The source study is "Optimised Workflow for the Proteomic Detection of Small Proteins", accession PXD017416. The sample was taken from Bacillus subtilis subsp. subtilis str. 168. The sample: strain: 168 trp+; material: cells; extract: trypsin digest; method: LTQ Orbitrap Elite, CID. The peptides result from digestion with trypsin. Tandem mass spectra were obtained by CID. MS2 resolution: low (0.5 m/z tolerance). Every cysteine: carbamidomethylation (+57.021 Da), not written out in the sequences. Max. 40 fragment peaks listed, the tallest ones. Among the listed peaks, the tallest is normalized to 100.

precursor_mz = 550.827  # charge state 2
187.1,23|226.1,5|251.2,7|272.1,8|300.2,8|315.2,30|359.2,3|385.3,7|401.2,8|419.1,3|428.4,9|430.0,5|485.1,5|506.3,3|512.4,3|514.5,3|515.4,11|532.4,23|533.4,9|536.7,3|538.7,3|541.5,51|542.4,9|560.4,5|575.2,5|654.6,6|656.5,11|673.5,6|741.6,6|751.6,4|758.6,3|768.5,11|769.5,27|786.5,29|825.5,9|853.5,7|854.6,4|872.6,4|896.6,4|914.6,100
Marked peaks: 428.4 is y4; 541.5 is y5 +L; 654.6 is y6 +I; 768.5 is y7 +N; 825.5 is y8 +G; 560.4 is b6; 673.5 is b7 +L; 786.5 is b8 +L; 914.6 is b9 +K; 656.5 is b7-NH3; 769.5 is b8-NH3; 532.4 is a6; 187.1 is y2 or b2-H2O; 315.2 is y3 or b4-H2O; 542.4 is y5 iso1
Peptide: FGAGNILLKPA, probability 99%
Calculated monoisotopic mass: 1099.6390 Da
Intensity explained: 72%
Cleavages seen: 7 of 10
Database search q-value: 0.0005
Observed mass: 1099.639 Da